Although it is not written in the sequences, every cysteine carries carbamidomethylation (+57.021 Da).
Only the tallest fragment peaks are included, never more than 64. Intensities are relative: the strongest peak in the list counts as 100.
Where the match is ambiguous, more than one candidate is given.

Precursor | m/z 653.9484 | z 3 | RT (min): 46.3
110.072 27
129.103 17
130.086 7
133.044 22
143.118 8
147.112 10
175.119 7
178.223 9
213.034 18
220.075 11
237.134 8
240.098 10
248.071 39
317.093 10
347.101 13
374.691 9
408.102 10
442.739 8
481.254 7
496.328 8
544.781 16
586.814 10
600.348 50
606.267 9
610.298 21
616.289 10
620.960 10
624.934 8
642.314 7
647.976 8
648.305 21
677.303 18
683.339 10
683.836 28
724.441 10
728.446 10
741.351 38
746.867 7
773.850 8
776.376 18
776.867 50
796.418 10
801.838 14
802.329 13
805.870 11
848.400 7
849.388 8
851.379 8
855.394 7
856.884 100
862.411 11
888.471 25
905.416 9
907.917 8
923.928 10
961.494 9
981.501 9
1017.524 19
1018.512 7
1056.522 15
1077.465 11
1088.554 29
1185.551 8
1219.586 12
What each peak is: y14(2+) 856.884; y5 600.348; y13(2+) 776.867; b2 248.071; y12(2+) 741.351; y9 1088.554; y11(2+) 683.836; y7 888.471; immonium C(cam) 133.044; y10(2+) 610.298; y8 1017.524; y9(2+) 544.781; internal CAD 347.101; y10 1219.586; a2 220.075; y6 728.446; b3 408.102; y15(3+) 624.934; y1 175.119
Peptide call: SCCADFMAECKPQVTR
Match probability: 99%
Other possibilities: none
Precursor error: +6.5 ppm
Intensity explained: 52%
Bonds covered: 12 of 15
Termini: one end was not made by the enzyme

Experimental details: Cleavage enzyme: trypsin. The fragmentation method was HCD, and the measurements were made on Orbitrap Fusion Lumos.